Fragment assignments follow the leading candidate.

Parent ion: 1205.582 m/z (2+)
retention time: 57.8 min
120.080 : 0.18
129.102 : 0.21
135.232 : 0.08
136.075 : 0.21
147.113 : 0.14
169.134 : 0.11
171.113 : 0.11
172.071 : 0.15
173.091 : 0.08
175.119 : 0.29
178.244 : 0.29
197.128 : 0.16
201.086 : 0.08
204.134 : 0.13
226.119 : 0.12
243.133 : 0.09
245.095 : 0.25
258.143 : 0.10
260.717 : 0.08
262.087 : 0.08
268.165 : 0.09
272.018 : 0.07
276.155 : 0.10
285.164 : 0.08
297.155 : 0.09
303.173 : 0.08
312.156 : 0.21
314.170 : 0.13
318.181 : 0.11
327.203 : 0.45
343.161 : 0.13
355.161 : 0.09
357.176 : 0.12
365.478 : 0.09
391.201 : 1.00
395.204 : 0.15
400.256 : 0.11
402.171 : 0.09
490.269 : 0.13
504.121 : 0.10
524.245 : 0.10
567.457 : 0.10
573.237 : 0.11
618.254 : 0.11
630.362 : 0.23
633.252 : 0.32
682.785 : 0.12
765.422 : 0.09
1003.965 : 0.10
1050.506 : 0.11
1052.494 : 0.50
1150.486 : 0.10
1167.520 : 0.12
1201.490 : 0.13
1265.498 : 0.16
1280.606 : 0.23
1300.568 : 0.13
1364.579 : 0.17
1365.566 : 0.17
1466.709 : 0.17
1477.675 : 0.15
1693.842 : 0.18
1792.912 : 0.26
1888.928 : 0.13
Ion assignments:
175.12  y1 +R
395.20  y3 +GY
524.25  y4 +E
1052.49  y8
1167.52  y9 +D
1280.61  y10 +L
1466.71  y12 +SV
1693.84  y14 +NL
1792.91  y15 +V
201.09  b2 +AE
618.25  b6
1150.49  y9-NH3
173.09  a2
327.20  int(VNL)
136.08  Imm-Y
Best candidate: AEM[Oxidation]NGVVNLSVLDGWWVEGYR
Match probability: 0.99
Other possibilities: none
Explained intensity: 29%

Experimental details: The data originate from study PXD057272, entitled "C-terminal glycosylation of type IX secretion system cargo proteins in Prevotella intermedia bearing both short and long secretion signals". The sample was taken from Prevotella intermedia ATCC 25611 = DSM 20706. The sample: strain: ATCC 25611; medium: brain-heart infusion and tryptic soy broth with hemin, vitamin K and cysteine; time: 24 h growth. Protease used: trypsin. Note that the instrument was Orbitrap Fusion Lumos.